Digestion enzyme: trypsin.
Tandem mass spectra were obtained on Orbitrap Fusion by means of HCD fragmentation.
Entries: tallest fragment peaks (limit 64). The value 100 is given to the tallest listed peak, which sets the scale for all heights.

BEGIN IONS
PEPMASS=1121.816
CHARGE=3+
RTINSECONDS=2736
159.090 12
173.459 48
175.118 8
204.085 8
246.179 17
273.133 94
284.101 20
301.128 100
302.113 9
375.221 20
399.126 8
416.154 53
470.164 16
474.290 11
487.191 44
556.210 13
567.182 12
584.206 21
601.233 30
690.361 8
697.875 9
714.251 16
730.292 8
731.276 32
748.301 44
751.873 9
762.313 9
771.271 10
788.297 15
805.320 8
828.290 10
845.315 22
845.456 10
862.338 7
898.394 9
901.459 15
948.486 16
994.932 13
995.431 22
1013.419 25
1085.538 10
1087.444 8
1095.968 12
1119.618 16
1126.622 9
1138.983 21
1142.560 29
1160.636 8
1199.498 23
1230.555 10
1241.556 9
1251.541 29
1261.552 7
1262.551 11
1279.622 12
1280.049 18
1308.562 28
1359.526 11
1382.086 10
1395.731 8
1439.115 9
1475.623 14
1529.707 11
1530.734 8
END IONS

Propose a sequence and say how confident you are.
NWDANFGGPGASSNPC[Carbamidomethyl]SDSYHGPSPNSEVEVK (prob. 99%)

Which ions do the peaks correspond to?
159.090 [imm(W)] | 246.179 [y2+] | 273.133 [a2+] | 284.101 [b2-NH3+] | 301.128 [b2+] | 302.113 [internal-WD] | 375.221 [y3+] | 399.126 [b3-NH3+] | 416.154 [b3+] | 470.164 [b4-NH3+] | 474.290 [y4+] | 487.191 [b4+] | 584.206 [b5-NH3+] | 601.233 [b5+] | 690.361 [y6+] | 730.292 [b6-H2O+] | 731.276 [b6-NH3+] | 748.301 [b6+] | 788.297 [b7-NH3+] | 805.320 [b7+] | 845.315 [b8-NH3+] | 862.338 [b8+] | 901.459 [y8+] | 994.932 [y18++] | 995.431 [y18++ iso1] | 1085.538 [y10+] | 1087.444 [b11+] | 1138.983 [y21++] | 1142.560 [y11+] | 1251.541 [y24++] | 1279.622 [y12+] | 1280.049 [y25++] | 1308.562 [y26++] | 1382.086 [y27++] | 1439.115 [y28++] | 1529.707 [y14+]

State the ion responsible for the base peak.
What appears at m/z 301.128 is b2+, namely the first 2 residues (NW), charge 1+.